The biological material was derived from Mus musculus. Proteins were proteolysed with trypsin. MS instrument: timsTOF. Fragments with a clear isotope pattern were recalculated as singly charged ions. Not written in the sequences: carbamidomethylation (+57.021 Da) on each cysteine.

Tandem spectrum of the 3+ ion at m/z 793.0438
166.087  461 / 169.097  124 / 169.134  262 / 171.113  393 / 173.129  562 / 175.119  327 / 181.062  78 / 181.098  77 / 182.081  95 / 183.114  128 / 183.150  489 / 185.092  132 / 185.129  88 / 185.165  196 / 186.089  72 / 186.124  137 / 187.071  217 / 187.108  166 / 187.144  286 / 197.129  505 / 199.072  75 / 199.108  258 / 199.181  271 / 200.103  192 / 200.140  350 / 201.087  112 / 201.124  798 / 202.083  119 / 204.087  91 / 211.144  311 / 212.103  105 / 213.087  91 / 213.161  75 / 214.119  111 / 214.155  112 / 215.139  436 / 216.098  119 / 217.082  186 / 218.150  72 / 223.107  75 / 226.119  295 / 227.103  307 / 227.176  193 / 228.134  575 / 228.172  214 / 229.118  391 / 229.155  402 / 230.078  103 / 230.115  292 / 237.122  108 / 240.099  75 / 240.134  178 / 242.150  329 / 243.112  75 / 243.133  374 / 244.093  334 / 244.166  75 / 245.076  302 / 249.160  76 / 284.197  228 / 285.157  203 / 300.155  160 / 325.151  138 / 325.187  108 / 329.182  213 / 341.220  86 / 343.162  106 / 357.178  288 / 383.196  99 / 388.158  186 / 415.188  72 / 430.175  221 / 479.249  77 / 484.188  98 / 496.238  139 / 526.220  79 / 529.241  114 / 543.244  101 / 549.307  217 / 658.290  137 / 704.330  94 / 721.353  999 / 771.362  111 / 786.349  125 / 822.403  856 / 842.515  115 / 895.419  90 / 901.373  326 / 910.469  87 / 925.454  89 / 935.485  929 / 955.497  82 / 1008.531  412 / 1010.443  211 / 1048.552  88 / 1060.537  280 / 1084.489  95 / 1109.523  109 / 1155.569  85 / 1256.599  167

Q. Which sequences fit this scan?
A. WDQVEQDLADELITPQGYEK (99%)

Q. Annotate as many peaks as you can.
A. b3 (430.175), y4 (496.238), b4 (529.241), b5 (658.290), y6-NH3 (704.330), y6 (721.353), b6 (786.349), y7 (822.403), b7 (901.373), y8 (935.485)

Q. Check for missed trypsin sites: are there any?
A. No, none.